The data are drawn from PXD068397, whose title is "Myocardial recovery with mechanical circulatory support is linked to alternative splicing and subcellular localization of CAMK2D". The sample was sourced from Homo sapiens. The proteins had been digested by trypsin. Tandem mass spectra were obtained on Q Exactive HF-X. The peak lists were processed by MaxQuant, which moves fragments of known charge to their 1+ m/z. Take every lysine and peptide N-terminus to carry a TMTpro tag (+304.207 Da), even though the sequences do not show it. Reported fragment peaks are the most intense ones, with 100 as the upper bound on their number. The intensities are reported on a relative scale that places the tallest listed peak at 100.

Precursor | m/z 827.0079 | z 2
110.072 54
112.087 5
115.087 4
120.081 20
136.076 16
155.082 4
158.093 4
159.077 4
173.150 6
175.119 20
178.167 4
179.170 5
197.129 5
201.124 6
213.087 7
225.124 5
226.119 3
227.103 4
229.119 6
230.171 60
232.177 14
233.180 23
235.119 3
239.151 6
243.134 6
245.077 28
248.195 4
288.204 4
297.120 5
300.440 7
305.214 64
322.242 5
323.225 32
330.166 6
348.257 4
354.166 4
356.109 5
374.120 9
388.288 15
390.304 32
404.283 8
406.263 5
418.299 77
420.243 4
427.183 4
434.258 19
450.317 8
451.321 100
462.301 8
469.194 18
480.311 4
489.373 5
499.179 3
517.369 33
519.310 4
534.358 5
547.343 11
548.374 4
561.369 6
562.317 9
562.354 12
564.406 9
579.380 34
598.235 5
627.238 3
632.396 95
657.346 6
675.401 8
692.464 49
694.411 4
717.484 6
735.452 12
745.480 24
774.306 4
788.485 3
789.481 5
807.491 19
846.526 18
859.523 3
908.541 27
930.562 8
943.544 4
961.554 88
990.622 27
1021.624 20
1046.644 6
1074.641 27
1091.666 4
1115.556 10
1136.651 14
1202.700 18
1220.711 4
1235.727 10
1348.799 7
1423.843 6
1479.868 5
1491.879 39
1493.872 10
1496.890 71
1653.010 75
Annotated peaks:
- 451.321: y1 +K
- 579.380: y2 +Q
- 692.464: y3 +I
- 807.491: y4 +D
- 908.541: y5 +T
- 1021.624: y6 +I
- 1136.651: y7 +D
- 1235.727: y8 +V
- 418.299: b1 +L
- 517.369: b2 +V
- 632.396: b3 +D
- 745.480: b4 +I
- 846.526: b5 +T
- 961.554: b6 +D
- 1074.641: b7 +I
- 1202.700: b8 +Q
- 561.369: y2-H2O
- 562.354: y2-NH3
- 789.481: y4-H2O
- 943.544: b6-H2O
- 390.304: a1
- 489.373: a2
- 717.484: a4
- 1046.644: a7
- 1653.010: precursor
- 201.124: internal DI-CO
- 229.119: internal DI
- 330.166: internal DIT
- 305.214: intact tag
Best candidate: LVDITDIQK, probability 99%
Formula: C62[13C]14H131N13[15N]4O22 | Error: +0.4 ppm | Explained intensity: 53% | Backbone bonds with an ion: 8 of 8 | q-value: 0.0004 | Protein match: GRAM domain-containing protein 4 (GRAMD4, Q6IC98)